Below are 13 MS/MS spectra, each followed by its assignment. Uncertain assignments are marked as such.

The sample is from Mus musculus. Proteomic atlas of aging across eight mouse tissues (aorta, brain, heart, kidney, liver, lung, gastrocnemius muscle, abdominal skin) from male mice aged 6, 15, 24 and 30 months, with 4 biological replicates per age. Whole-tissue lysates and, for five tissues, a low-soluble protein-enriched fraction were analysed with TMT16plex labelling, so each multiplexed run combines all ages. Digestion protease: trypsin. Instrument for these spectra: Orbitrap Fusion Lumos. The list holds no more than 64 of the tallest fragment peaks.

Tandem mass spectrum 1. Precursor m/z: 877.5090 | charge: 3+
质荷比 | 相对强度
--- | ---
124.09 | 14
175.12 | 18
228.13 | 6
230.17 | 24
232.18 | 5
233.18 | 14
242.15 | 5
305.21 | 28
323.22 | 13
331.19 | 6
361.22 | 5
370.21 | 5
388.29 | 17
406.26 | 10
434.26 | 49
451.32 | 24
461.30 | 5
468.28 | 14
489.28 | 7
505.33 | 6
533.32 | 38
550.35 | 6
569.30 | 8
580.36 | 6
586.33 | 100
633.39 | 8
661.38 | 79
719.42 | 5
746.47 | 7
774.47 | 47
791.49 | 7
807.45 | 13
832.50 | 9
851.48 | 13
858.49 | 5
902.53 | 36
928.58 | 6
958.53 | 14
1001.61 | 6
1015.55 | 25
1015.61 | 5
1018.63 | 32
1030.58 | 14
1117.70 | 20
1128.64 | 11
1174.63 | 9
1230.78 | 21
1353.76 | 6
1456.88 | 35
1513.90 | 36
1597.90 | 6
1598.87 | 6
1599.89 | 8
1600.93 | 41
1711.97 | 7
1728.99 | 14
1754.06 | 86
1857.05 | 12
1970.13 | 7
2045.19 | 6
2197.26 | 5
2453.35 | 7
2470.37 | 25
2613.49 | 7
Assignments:
- 661.38: b3+
- 434.26: b1+
- 1600.93: y8+
- 533.32: b2+
- 902.53: b5+
- 305.21: cleaved tag
- 451.32: y1+
- 1030.58: b6+
- 1728.99: y9+
- 406.26: a1+
- 633.39: a3+
- 1970.13: y11+
- 746.47: internal-EK(tmtpro)LA
- 580.36: y2+
- 505.33: a2+
- 2197.26: y13+
- 370.21: internal-QQL
Best match: (tmtpro)-EVQQLQEK(tmtpro)LAQM(ox)EK(tmtpro)
Certainty: strong, 90%
Other contenders: (tmtpro)-EVQLQQEK(tmtpro)LAQM(ox)EK(tmtpro) - very weak, 5%
Calculated mass: 2629.4931 Da | Explained intensity: 33% | Bond coverage: 7 of 13 | From protein: Centrosomal protein of 135 kDa (Cep135, Q6P5D4)

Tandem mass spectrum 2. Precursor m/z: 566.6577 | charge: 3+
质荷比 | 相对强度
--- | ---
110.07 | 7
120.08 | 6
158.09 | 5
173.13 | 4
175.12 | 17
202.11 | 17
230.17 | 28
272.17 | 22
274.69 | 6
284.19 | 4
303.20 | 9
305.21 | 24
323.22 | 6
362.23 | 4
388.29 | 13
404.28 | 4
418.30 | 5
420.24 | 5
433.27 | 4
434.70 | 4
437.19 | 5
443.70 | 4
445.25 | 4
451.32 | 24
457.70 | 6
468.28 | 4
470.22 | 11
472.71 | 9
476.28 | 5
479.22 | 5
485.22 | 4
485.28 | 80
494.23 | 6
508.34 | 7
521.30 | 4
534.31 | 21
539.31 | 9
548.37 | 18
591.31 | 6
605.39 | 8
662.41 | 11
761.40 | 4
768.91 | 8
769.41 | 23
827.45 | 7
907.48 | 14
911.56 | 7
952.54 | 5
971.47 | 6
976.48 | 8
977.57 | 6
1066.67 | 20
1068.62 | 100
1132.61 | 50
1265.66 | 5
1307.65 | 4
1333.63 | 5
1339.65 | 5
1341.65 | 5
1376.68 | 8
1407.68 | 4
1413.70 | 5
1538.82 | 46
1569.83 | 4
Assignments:
- 305.21: cleaved tag
- 451.32: y1+
- 662.41: y4+
- 303.20: y3++
- 605.39: y3+
- 508.34: y2+
- 591.31: b4+
- 120.08: imm. F
- 476.28: b3+
- 362.23: b1+
Best match: (tmtpro)-GGGDR(me2)GGFGPGK(tmtpro)
Certainty: very weak, 35%
Other contenders: something unlisted - moderate, 65%

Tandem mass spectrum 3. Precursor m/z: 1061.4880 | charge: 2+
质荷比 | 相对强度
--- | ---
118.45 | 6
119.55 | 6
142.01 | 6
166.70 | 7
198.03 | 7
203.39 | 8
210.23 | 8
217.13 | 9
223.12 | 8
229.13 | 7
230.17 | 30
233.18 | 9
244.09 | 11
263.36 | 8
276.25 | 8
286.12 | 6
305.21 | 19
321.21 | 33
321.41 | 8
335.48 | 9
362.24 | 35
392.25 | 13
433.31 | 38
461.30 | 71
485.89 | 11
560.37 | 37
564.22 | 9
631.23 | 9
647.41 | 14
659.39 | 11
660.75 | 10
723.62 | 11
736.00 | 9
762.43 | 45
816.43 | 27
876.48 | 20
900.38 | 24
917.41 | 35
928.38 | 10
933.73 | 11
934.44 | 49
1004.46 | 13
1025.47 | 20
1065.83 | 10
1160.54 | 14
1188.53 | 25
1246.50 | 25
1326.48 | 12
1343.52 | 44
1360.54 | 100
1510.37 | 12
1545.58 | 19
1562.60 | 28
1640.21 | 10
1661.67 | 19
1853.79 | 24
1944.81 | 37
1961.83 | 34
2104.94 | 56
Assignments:
- 1360.54: y11+
- 461.30: b2+
- 934.44: y8+
- 762.43: b5+
- 1343.52: y11-NH3+
- 433.31: a2+
- 560.37: b3+
- 917.41: y8-NH3+
- 362.24: b1+
- 1562.60: y13+
- 1188.53: b8+
- 1246.50: y10+
- 876.48: b6+
- 1025.47: b7+
- 305.21: cleaved tag
- 1545.58: y13-NH3+
- 1661.67: y14+
- 1160.54: a8+
- 647.41: b4+
- 244.09: y2-NH3+
Best match: [+304.2071]-GVVSDNC[+45.9877]YPFSGREQN
Certainty: strong, 90%
From protein: Tubulointerstitial nephritis antigen-like (Tinagl1, Q99JR5)

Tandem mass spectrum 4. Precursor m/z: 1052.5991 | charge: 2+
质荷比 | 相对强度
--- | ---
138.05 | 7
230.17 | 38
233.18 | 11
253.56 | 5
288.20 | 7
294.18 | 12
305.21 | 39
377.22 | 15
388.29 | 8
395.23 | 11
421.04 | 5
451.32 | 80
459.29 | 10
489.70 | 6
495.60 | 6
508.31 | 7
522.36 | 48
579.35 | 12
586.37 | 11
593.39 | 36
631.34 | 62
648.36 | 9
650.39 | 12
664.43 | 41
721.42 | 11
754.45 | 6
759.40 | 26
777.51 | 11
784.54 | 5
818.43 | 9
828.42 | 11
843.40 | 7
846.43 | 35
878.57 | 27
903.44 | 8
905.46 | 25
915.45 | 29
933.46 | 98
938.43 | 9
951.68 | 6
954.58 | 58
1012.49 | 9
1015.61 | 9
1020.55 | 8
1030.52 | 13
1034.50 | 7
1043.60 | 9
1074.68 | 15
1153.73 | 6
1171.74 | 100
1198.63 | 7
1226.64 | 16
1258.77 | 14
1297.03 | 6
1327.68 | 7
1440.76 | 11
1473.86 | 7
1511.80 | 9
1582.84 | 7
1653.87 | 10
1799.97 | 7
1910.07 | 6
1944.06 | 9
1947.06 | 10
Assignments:
- 1171.74: y9+
- 933.46: b7+
- 451.32: y1+
- 631.34: b4+
- 522.36: y2+
- 664.43: y4+
- 305.21: cleaved tag
- 593.39: y3+
- 846.43: b6+
- 915.45: b7-H2O+
- 878.57: y6+
- 759.40: b5+
- 905.46: a7+
- 1226.64: b10+
- 1074.68: y8+
- 1258.77: y10+
- 1030.52: b8+
- 294.18: internal-PPV
- 579.35: internal-PPVTLA
- 395.23: internal-PPVT
- 586.37: y9++
- 1440.76: b12+
- 828.42: b6-H2O+
- 777.51: y5+
- 1653.87: b15+
- 459.29: b2+
- 1511.80: b13+
- 818.43: a6+
- 1012.49: b8-H2O+
- 1582.84: b14+
- 508.31: internal-PPVTL
- 1327.68: b11+
- 1473.86: y12+
- 1153.73: y9-H2O+
Best match: (tmtpro)-PGGDQSSPPVTLAAAK(tmtpro)
Certainty: very strong, 99%
Calculated mass: 2103.1821 Da | Explained intensity: 73% | Bond coverage: 12 of 15 | From protein: Integrin alpha-3 (Itga3, Q62470)

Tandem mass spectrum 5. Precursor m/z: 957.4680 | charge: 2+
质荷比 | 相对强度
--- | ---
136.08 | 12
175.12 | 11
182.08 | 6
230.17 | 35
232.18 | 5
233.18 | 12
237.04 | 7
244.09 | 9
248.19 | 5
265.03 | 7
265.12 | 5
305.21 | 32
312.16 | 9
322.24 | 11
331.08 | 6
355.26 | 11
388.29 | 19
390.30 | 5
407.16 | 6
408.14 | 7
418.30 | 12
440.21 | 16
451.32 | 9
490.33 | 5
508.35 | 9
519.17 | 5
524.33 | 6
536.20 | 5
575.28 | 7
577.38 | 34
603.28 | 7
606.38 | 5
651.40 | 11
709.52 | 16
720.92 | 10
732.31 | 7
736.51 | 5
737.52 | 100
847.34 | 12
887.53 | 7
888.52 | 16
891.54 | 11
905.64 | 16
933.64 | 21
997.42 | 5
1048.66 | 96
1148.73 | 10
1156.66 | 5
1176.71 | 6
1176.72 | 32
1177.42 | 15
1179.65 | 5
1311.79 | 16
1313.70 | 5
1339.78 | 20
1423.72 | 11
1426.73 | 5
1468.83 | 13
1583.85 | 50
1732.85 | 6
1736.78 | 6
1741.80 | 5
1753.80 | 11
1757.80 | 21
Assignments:
- 737.52: b1+
- 1048.66: b4+
- 1583.85: b8+
- 1176.72: b5+
- 305.21: cleaved tag
- 933.64: b3+
- 1339.78: b6+
- 1311.79: a6+
- 709.52: a1+
- 440.21: internal-PVDQ
- 905.64: a3+
- 1177.42: y9+
- 1468.83: b7+
- 136.08: imm. Y
- 1148.73: a5+
- 312.16: internal-PVD
- 244.09: internal-DQ
- 603.28: internal-PVDQY
- 265.03: internal-DC[+45.9877]
- 732.31: internal-PVDQYE
- 237.04: internal-DC[+45.9877]-CO
- 408.14: internal-YED
- 182.08: y1+
- 331.08: y2+
- 1732.85: b9+
- 407.16: internal-DQY
- 536.20: internal-DQYE
Best match: [+304.2071]-K[+304.2071]PVDQYEDC[+45.9877]Y
Certainty: strong, 90%
From protein: Serotransferrin (Tf, Q921I1)

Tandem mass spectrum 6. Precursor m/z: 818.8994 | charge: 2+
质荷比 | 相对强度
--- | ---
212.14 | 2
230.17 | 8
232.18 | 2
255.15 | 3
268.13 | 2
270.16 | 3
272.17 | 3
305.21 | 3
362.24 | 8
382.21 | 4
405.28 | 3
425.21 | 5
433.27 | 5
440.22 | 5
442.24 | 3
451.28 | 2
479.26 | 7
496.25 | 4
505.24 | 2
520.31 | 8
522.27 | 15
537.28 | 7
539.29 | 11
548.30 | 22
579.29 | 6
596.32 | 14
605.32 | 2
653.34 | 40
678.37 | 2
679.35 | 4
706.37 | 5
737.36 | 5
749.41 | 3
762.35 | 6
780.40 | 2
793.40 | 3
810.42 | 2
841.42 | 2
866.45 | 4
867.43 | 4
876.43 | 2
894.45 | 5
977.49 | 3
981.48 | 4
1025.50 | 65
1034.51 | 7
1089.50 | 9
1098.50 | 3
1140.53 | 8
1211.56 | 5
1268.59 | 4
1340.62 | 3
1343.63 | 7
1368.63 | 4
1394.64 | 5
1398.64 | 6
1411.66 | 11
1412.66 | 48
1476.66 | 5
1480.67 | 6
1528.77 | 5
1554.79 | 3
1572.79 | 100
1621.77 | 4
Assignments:
- 1025.50: y11-CH4SO+
- 548.30: b3+
- 522.27: y5-NH3+
- 596.32: y6+
- 539.29: y5+
- 1089.50: y11+
- 1140.53: y12-CH4SO+
- 362.24: b1+
- 520.31: a3+
- 1034.51: b9-CH4SO+
- 579.29: y6-NH3+
- 425.21: y4-NH3+
- 706.37: b5+
- 433.27: b2+
- 894.45: b7+
- 1211.56: y13-CH4SO+
- 866.45: a7+
- 679.35: y7-CH4SO+
- 867.43: y9-CH4SO+
- 272.17: y2+
- 255.15: y2-NH3+
- 1098.50: b9+
- 793.40: b6+
- 305.21: cleaved tag
- 442.24: y4+
- 977.49: b8-CH4SO+
- 405.28: a2+
- 268.13: internal-GPP(ox)
- 876.43: b7-H2O+
- 605.32: b4+
- 780.40: y8-CH4SO+
- 678.37: a5+
Best match: (tmtpro)-GADGTSTM(ox)GPP(ox)GPR
Certainty: moderate, 75%
Other contenders: something unlisted - very weak, 25%

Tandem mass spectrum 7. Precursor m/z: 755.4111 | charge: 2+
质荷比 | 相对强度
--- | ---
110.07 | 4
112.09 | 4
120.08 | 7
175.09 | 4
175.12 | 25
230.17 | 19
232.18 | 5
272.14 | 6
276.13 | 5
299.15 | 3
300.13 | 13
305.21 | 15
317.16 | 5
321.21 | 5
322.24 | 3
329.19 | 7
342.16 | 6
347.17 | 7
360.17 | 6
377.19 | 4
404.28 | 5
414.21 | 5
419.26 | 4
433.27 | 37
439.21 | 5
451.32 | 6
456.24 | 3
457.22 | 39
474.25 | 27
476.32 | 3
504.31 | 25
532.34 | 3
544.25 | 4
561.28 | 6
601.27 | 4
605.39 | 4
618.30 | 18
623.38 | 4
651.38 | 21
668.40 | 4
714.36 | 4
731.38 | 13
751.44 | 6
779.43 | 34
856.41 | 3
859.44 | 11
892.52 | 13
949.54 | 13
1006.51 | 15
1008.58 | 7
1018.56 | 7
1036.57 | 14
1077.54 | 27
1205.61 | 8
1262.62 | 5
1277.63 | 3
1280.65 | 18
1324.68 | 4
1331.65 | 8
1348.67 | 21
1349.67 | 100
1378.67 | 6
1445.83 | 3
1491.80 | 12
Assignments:
- 457.22: y3-NH3+
- 433.27: b1+
- 779.43: b4+
- 1077.54: y9+
- 474.25: y3+
- 504.31: b2+
- 175.12: y1+
- 651.38: b3+
- 618.30: y5+
- 1006.51: y8+
- 305.21: cleaved tag
- 1036.57: b7+
- 300.13: internal-PW(ox)
- 949.54: b6+
- 892.52: b5+
- 731.38: y6+
- 859.44: y7+
- 1018.56: b7-H2O+
- 347.17: internal-AFQ
- 1008.58: a7+
- 120.08: imm. F
- 751.44: a4+
- 272.14: internal-PW(ox)-CO
- 360.17: y2-NH3+
- 561.28: y4+
- 276.13: internal-FQ
- 544.25: y4-NH3+
- 623.38: a3+
- 714.36: y6-NH3+
- 377.19: y2+
- 112.09: imm. R-NH3
- 601.27: y5-NH3+
- 476.32: a2+
- 456.24: y3-H2O+
Best match: (tmtpro)-QAFQIGSPW(ox)R
Certainty: moderate, 75%
Other contenders: something unlisted - very weak, 25%

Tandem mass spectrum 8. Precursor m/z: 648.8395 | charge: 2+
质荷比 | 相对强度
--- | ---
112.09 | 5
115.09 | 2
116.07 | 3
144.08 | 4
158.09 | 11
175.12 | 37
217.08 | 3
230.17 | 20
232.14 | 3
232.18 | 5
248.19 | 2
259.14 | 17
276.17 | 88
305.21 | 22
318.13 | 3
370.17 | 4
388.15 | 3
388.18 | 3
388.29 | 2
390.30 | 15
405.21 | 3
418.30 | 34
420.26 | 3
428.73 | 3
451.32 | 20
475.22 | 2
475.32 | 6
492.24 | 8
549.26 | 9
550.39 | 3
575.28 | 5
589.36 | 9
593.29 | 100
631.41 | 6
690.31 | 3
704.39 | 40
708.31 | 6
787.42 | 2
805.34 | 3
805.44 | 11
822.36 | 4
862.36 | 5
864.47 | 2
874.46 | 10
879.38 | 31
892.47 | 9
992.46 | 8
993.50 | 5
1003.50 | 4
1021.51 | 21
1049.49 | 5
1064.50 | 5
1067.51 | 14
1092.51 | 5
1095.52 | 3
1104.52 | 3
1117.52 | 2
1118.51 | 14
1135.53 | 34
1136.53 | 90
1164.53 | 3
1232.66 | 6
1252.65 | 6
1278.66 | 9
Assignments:
- 593.29: y5+
- 276.17: y2+
- 704.39: b4+
- 175.12: y1+
- 418.30: b1+
- 879.38: y8+
- 305.21: cleaved tag
- 1021.51: b7+
- 259.14: y2-NH3+
- 390.30: a1+
- 805.44: b5+
- 158.09: y1-NH3+
- 874.46: b6-H2O+
- 589.36: b3+
- 892.47: b6+
- 492.24: y4+
- 475.32: b2+
- 708.31: y6+
- 575.28: y5-H2O+
- 112.09: imm. R-NH3
- 862.36: y8-NH3+
- 1003.50: b7-H2O+
- 822.36: y7+
- 405.21: y3+
- 388.18: y3-NH3+
- 388.15: internal-GNDT
- 805.34: y7-NH3+
- 318.13: internal-TSE
- 690.31: y6-H2O+
- 217.08: internal-DT
- 864.47: a6+
- 475.22: y4-NH3+
- 787.42: b5-H2O+
Best match: (tmtpro)-IGNDTSETR
Certainty: very strong, 99%
Calculated mass: 1295.6642 Da | Explained intensity: 63% | Bond coverage: 8 of 8 | From protein: Protein-glutamine gamma-glutamyltransferase 2 (Tgm2, P21981)

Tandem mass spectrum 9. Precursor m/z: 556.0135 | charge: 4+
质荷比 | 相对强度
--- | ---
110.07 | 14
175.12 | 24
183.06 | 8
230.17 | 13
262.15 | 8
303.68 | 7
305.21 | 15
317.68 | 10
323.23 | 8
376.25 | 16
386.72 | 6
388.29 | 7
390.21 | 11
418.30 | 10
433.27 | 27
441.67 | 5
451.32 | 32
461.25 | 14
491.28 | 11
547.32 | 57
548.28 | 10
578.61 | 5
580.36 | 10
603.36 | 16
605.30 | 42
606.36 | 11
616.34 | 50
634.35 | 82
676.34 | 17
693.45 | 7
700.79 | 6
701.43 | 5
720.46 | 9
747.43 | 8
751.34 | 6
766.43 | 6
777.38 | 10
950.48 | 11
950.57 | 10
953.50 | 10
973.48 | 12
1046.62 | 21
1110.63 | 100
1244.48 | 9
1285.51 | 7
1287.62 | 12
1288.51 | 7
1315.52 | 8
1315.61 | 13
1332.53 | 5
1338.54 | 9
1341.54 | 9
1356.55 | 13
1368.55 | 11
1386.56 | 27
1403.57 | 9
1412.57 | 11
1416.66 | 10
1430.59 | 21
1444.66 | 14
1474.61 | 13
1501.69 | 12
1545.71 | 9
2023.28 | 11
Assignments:
- 634.35: b4+
- 547.32: b3+
- 616.34: b4-H2O+
- 605.30: y6+
- 433.27: b2+
- 175.12: y1+
- 676.34: y7+
- 376.25: b1+
- 305.21: cleaved tag
- 1444.66: b12+
- 461.25: y4+
- 1315.61: b11+
- 1474.61: y15+
- 1287.62: a11+
- 390.21: y3+
- 606.36: a4+
- 1416.66: a12+
- 548.28: y5+
- 777.38: y8+
- 1545.71: b13+
- 1403.57: y14+
- 1315.52: y13-NH3+
- 747.43: b5+
- 262.15: y2+
- 1332.53: y13+
Best match: (tmtpro)-AGNSLAASTAEETAGSAQSR, carrying a calcium ion in place of two protons (+37.947 Da) at an undetermined site
Certainty: strong, 90%
From protein: Laminin subunit beta-2 (Lamb2, Q61292)

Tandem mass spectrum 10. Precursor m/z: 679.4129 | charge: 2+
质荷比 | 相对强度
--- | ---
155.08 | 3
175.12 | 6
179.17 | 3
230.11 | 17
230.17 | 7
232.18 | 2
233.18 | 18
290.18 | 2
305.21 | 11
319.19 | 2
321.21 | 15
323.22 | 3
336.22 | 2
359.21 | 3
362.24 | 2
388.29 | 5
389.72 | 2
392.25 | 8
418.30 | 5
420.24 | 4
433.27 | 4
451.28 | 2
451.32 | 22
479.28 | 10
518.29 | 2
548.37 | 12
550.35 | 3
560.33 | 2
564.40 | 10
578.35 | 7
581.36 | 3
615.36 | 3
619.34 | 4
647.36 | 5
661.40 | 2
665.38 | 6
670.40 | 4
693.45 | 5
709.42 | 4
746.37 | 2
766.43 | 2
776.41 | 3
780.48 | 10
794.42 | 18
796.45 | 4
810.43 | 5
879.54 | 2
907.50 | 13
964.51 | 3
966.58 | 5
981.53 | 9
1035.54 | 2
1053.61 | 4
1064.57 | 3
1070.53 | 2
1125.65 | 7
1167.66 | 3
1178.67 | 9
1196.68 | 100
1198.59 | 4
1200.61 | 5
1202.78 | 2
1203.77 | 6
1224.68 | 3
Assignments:
- 451.32: y1+
- 794.42: b5+
- 907.50: b6+
- 305.21: cleaved tag
- 780.48: y4+
- 479.28: b2+
- 564.40: y2+
- 392.25: b1+
- 578.35: b3+
- 665.38: b4+
- 966.58: y6+
- 693.45: y3+
- 647.36: b4-H2O+
- 670.40: precursor-H2O++
- 550.35: a3+
- 776.41: b5-H2O+
- 766.43: a5+
- 560.33: b3-H2O+
- 451.28: a2+
Best match: (tmtpro)-SSVSQ(deam)IK(tmtpro)
Certainty: very strong, 99%
Calculated mass: 1356.8110 Da | Explained intensity: 32% | Bond coverage: 6 of 6

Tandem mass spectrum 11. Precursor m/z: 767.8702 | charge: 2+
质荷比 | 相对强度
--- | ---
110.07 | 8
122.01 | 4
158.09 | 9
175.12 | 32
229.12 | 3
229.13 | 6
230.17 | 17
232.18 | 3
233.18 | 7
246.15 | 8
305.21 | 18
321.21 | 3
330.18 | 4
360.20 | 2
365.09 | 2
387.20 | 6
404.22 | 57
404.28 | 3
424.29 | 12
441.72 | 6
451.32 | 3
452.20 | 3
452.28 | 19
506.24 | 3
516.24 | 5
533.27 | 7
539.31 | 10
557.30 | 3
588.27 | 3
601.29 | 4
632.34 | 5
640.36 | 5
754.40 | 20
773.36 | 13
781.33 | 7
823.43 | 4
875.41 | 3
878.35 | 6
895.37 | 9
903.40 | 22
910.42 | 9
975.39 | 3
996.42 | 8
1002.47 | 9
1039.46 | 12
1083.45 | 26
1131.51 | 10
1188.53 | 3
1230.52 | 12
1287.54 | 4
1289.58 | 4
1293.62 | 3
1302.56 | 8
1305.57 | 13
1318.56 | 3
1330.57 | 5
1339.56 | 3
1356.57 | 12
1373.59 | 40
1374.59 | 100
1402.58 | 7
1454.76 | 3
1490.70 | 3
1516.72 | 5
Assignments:
- 404.22: y4+
- 175.12: y1+
- 1083.45: y10+
- 903.40: b5+
- 754.40: b4+
- 452.28: b1+
- 305.21: cleaved tag
- 424.29: a1+
- 1131.51: b7+
- 539.31: b2+
- 1002.47: b6+
- 895.37: y8+
- 158.09: y1-NH3+
- 996.42: y9+
- 246.15: y2+
- 781.33: y7+
- 533.27: y5+
- 229.13: y2-NH3+
- 878.35: y8-NH3+
- 387.20: y4-NH3+
- 640.36: b3+
- 632.34: y6+
- 516.24: y5-NH3+
- 330.18: y3-NH3+
- 1289.58: b9+
- 1188.53: b8+
- 875.41: a5+
- 229.12: internal-VE
- 365.09: internal-TNC[+45.9877]
Best match: [+304.2071]-FSTNC[+45.9877]VEGTAR
Certainty: strong, 90%

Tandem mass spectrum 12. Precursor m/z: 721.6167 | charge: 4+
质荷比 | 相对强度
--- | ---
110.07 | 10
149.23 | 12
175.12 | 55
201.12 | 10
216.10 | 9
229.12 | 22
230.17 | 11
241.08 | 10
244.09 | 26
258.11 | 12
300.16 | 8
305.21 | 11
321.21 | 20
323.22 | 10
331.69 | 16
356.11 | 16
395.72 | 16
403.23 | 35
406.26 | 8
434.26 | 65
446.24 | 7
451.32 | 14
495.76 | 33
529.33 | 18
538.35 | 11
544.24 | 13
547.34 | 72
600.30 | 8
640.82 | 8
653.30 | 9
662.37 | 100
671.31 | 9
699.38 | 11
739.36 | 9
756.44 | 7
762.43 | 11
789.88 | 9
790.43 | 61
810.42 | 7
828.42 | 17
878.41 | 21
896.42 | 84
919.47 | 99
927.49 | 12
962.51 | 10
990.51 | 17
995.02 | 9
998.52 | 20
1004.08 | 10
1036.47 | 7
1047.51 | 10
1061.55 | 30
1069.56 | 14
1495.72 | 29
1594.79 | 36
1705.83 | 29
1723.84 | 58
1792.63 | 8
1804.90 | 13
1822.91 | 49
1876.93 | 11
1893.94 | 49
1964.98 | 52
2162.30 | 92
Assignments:
- 662.37: b3+
- 919.47: b5+
- 896.42: y7+
- 547.34: b2+
- 434.26: b1+
- 790.43: b4+
- 1723.84: y14+
- 175.12: y1+
- 1964.98: y17+
- 1893.94: y16+
- 1822.91: y15+
- 1594.79: y13+
- 403.23: y3+
- 1061.55: b7+
- 1705.83: y14-H2O+
- 1495.72: y12+
- 244.09: internal-DQ
- 229.12: internal-ID
- 878.41: y7-H2O+
- 529.33: b2-H2O+
- 990.51: b6+
- 1804.90: y15-H2O+
- 258.11: internal-QE
- 305.21: cleaved tag
- 1876.93: y16-NH3+
- 762.43: a4+
- 962.51: a6+
- 201.12: internal-ID-CO
- 110.07: imm. H
- 1047.51: y18++
- 653.30: y5-H2O+
- 671.31: y5+
- 216.10: internal-SQ
- 739.36: y12-H2O++
- 406.26: a1+
- 300.16: internal-AVE
- 640.82: y10++
Best match: (tmtpro)-EIDQEAAVEVSQLRDPQH(ox)DLDR
Certainty: moderate, 65%
Other contenders: (tmtpro)-EIDQEAAVEVSQLRDP(ox)QHDLDR - very weak, 5%; something unlisted - very weak, 30%

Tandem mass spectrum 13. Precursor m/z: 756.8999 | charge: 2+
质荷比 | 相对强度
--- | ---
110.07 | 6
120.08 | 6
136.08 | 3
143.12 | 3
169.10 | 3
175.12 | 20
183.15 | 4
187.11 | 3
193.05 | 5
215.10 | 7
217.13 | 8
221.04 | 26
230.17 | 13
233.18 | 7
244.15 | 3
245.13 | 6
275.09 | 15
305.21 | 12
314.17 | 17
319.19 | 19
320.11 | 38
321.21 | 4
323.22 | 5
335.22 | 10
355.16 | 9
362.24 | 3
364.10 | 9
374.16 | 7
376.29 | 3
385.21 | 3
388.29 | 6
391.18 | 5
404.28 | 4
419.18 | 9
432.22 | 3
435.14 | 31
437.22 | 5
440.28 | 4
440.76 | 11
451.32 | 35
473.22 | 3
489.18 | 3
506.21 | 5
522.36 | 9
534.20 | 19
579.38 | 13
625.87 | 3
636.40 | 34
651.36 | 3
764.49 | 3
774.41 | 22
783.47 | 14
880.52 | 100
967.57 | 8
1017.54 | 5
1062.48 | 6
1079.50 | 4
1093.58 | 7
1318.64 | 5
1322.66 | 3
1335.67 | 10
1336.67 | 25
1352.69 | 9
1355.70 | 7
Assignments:
- 880.52: y6+
- 320.11: b3+
- 451.32: y1+
- 636.40: y4+
- 221.04: b2+
- 534.20: b5+
- 314.17: internal-VVD
- 783.47: y5+
- 579.38: y3+
- 305.21: cleaved tag
- 440.76: y6++
- 522.36: y2+
- 419.18: b4+
- 217.13: internal-PF-CO
- 215.10: internal-VD
- 1062.48: b11+
- 120.08: imm. F
- 245.13: internal-PF
- 193.05: a2+
- 391.18: a4+
- 506.21: a5+
- 385.21: internal-AVVD
- 187.11: internal-VD-CO
Best match: C[+45.9877]AVVDVPFGGAK[+304.2071]
Certainty: strong, 90%
From protein: Glutamate dehydrogenase 1, mitochondrial (Glud1, P26443)